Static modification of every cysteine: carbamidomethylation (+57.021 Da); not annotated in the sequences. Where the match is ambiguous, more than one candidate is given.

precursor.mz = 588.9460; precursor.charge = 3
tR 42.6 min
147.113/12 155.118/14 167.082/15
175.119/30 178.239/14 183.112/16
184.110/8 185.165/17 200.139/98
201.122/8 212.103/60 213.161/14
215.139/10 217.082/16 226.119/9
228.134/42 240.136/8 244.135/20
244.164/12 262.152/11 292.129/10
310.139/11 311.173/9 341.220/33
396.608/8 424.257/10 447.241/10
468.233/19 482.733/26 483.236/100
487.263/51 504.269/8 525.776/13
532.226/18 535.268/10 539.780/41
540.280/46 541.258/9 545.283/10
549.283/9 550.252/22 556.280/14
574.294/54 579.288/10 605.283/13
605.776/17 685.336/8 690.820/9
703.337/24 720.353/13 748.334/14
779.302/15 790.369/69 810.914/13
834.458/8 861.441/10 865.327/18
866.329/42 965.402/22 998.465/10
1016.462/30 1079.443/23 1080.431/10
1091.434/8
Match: NILVQT[Phospho]PESESPQSR
How sure: very high
Formula: C70H118N21O30P
Calculated mass: 1763.8091 Da
Mass error: +4.0 ppm
Cleavages seen: 9 of 14
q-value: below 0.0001
Source protein: E3 ubiquitin-protein ligase TRIM9 (Trim9, Q8C7M3)
Location: 36-50
Species: Mus musculus
Neutral mass: 1763.816 Da
Stretches of unproven order: N1-I2, V4-T6, P7-E8, P12-Q13
Peak labels: 175.119 -> y(1); 200.139 -> a(2); 228.134 -> b(2); 244.135 -> y(4)++; 262.152 -> y(2); 341.220 -> b(3); 487.263 -> y(4); 550.252 -> y(10)-H3PO4++; 556.280 -> precursor-H3PO4+++; 574.294 -> y(5); 703.337 -> y(6); 720.353 -> y(13)-H3PO4++; 790.369 -> y(7); 1016.462 -> y(9)

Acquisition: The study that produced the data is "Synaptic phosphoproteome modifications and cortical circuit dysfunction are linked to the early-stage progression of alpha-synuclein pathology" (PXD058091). The sample is from Mus musculus. Sample details: strain: C57; material: sensorimotor cortex homogenate; treatment: alpha-synuclein preformed fibrils; time: 3 months post-injection; extract: phosphopeptide enrichment (PolyMAC). Digestion of the proteins employed trypsin. Data were collected with HCD fragmentation on Orbitrap Fusion Lumos.